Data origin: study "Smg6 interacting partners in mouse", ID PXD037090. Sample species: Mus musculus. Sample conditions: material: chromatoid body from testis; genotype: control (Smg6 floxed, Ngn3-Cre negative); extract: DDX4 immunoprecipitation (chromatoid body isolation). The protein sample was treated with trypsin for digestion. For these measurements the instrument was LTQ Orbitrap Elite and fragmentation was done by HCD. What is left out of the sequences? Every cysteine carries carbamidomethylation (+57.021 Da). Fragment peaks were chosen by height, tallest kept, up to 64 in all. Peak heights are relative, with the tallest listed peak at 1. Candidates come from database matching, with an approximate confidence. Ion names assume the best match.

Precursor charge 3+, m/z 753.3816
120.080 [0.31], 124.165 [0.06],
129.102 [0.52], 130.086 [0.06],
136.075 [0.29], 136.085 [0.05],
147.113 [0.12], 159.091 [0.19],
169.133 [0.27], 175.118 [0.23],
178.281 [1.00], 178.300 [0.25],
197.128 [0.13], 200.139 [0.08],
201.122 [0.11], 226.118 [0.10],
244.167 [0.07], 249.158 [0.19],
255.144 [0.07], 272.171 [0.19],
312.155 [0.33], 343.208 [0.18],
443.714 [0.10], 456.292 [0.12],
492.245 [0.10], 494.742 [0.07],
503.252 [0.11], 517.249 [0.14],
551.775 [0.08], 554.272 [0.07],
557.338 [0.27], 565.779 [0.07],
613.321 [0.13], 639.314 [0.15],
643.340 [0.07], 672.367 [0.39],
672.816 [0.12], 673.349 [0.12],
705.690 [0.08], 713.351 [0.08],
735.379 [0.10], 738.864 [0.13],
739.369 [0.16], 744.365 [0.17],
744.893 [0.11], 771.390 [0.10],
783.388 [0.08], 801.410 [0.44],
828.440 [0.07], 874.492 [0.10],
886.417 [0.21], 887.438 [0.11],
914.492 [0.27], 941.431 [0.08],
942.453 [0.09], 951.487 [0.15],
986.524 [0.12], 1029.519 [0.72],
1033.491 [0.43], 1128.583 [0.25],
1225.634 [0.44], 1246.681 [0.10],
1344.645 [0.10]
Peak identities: 175.12: y1, 272.17: y2, 343.21: y3, 456.29: y4, 557.34: y5, 672.37: y6, 801.41: y7, 914.49: y8, 1029.52: y9, 1128.58: y10, 1225.63: y11, 613.32: y11(2+), 744.37: y13(2+), 200.14: b2, 643.34: b6, 771.39: b7, 886.42: b8, 443.71: b8(2+), 1033.49: b9, 517.25: b9(2+), 565.78: b10(2+), 1344.65: b12, 672.82: b12(2+), 255.14: y2-NH3, 783.39: y7-H2O, 169.13: PV-CO internal, 197.13: PV internal, 312.16: PVD internal, 120.08: Imm-F
Sequence: KAKGEEQDFPVDLEDTIAPR (prob. 99%)
Monoisotopic mass: 2257.1226 Da; Explained intensity: 55%; Cleavages seen: 15 of 19; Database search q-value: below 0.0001; Protein: DNA topoisomerase 2-alpha (Top2a, Q01320); Residues whose order the peaks leave open: K1-A2, K3-E6